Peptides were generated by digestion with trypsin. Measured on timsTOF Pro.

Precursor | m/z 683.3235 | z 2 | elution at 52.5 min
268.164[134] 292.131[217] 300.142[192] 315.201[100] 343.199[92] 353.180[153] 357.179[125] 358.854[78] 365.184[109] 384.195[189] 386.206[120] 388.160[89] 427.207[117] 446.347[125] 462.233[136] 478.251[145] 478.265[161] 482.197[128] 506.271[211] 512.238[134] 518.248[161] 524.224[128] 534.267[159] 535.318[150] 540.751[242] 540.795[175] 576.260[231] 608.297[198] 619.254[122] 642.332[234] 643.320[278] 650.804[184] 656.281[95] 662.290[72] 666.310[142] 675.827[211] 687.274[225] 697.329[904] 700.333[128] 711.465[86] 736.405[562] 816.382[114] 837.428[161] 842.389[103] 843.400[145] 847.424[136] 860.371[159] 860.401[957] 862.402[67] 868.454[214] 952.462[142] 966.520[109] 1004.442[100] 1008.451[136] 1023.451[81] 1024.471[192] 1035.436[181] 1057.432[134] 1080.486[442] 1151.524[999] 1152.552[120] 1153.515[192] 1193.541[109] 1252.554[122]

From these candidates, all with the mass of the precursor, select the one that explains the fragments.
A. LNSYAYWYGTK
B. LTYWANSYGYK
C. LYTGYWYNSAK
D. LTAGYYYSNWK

Candidate D: LTAGYYYSNWK. The counts of b and y ions that match are 1 for A, 3 for B, 1 for C and 12 for D.

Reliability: confident
Fragment annotation:
268.16 b3-H2O+
292.13 AGY internal
343.20 b4+
478.27 a5+
506.27 b5+
512.24 y7++
534.27 y4+
540.75 y8++
576.26 y9++
697.33 y5+
842.39 y6-H2O+
860.40 y6+
1023.45 y7+
1080.49 y8+
1151.52 y9+
1252.55 y10+